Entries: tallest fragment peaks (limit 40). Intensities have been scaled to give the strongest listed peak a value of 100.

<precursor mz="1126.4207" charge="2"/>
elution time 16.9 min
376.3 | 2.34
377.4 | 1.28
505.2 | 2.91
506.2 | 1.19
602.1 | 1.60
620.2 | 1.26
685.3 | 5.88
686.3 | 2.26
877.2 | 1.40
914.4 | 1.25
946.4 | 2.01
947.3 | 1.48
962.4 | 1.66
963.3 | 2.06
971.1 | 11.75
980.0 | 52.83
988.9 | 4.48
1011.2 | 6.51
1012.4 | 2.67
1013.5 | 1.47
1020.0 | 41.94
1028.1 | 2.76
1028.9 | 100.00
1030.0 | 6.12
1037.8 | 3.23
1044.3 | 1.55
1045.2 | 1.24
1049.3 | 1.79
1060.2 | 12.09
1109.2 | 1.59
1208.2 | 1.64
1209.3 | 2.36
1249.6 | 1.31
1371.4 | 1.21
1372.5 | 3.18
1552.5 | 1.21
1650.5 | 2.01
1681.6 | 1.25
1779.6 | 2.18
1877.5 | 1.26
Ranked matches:
- [TMT6plex]-NEET[Phospho]S[Phospho]EES[Phospho]QEDEK[TMT6plex] (high)
Chemical formula: C75[13C]8H135N18[15N]2O46P3 | Monoisotopic mass: 2250.8261 Da | Error: +0.3 ppm | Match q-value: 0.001 | Source protein: Intron Large complex component GCFC2 (GCFC2, P16383) | Position in protein: 210-222 | Taxon: Homo sapiens | Observed mass: 2250.827 Da
Labelled peaks:
376.3: y1
505.2: y2
506.2: y2 M+1
685.3: b4-H3PO4
946.4: y6-H3PO4
947.3: y6-H3PO4 M+1
1371.4: y9-H3PO4
1552.5: y10-H3PO4
1650.5: y10
1681.6: y11-H3PO4
1779.6: y11

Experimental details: Source organism: Homo sapiens. Recorded for this sample: strain: HEK293T; material: cells; extract: phosphopeptide enrichment (Fe-NTA); fraction: 1. The proteins had been digested by trypsin. Mass spectrometer Orbitrap Fusion Lumos, fragmentation CID. Fragment m/z values are accurate only to about 0.5.